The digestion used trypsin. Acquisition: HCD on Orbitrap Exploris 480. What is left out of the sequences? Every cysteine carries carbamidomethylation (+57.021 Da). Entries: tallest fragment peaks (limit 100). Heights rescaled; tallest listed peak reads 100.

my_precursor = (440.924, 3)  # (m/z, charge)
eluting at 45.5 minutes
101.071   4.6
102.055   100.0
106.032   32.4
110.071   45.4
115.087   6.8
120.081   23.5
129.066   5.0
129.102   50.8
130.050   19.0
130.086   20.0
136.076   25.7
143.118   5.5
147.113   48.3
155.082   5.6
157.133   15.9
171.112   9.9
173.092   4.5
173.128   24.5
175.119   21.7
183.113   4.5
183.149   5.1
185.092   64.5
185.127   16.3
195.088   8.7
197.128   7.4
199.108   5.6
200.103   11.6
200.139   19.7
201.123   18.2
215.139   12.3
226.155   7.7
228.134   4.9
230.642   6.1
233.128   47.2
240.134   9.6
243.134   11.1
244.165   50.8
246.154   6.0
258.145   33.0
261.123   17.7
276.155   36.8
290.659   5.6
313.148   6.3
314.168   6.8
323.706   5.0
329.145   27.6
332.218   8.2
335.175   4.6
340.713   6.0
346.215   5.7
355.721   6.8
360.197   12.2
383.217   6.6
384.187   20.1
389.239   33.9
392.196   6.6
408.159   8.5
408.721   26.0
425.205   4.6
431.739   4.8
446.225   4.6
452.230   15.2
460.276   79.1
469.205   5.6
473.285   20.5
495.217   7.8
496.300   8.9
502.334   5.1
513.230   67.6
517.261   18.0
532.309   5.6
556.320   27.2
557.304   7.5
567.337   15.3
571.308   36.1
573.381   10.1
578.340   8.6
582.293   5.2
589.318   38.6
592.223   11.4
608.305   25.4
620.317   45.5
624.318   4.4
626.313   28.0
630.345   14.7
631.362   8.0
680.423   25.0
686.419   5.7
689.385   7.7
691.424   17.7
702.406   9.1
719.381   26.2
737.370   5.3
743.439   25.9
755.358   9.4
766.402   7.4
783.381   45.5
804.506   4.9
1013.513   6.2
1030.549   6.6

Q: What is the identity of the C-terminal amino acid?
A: Lysine (K).

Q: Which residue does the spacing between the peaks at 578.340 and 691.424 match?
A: Taking the difference yields 113.084, in agreement with leucine or isoleucine (L/I), residue mass 113.084.

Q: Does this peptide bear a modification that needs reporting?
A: No, none.

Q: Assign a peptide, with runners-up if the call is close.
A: KHLQALIASDPK - 0.99

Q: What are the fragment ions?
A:
147.113: y1
244.165: y2
446.225: y4
517.261: y5
630.345: y6
578.340: b5
691.424: b6
346.215: b6^2+
804.506: b7
129.102: y1-H2O
130.086: y1-NH3
226.155: y2-H2O
101.071: imm(Q)
110.071: imm(H)
Looks chimeric with: TVLAIAHR, 2+, precursor 440.77. Ions: y1 175.119, b2 201.123, y3 383.217, y4 496.300, y5 567.337, y6 680.423